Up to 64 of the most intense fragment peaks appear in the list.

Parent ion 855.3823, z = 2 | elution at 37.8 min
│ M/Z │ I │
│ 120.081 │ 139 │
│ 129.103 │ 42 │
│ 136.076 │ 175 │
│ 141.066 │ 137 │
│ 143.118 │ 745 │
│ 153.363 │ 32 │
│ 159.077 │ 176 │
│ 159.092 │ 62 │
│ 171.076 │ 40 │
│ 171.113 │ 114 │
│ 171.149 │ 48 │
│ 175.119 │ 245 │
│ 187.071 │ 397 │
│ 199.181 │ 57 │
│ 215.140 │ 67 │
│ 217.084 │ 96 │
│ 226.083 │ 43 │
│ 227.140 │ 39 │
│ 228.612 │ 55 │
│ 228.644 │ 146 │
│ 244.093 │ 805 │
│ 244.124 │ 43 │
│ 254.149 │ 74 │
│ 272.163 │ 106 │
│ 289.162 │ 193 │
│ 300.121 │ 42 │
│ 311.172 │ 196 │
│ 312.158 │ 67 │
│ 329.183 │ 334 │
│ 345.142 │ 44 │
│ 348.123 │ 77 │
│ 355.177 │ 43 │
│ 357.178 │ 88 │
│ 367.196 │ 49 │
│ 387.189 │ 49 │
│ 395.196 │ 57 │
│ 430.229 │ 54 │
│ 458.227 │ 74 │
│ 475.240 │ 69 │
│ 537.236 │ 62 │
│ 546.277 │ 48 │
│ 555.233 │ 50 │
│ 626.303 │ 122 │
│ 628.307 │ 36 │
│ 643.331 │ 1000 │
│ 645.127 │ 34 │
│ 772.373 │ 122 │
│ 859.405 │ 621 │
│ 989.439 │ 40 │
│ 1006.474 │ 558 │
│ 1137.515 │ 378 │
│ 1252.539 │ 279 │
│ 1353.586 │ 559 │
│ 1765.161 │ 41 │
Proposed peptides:
#1 GEGITDMFSEPAWNR - confident, 99%
PTMs: none
Explained intensity: 84%
Backbone bonds with an ion: 13 of 14
Order not fixed by the main ion series: G1-E2
Peak identities:
imm. F	120.081
int(GI-CO)	143.118
a2	159.077
imm. W	159.092
int(GI)	171.113
y1	175.119
b2	187.071
int(IT)	215.140
int(TD)	217.084
b3-H2O	226.083
b3	244.093
int(GIT-H2O)	254.149
int(GIT)	272.163
y2	289.162
a4	329.183
int(TDM)	348.123
int(PAW)	355.177
b4	357.178
int(GITD)	387.189
a5	430.229
b5	458.227
y3	475.240
y4	546.277
y5-NH3	626.303
y5	643.331
y6	772.373
y7	859.405
y8-NH3	989.439
y8	1006.474
y9	1137.515
y10	1252.539
y11	1353.586

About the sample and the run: The proteins underwent trypsin digestion. Fragment spectra were generated by HCD and measured on Q Exactive HF.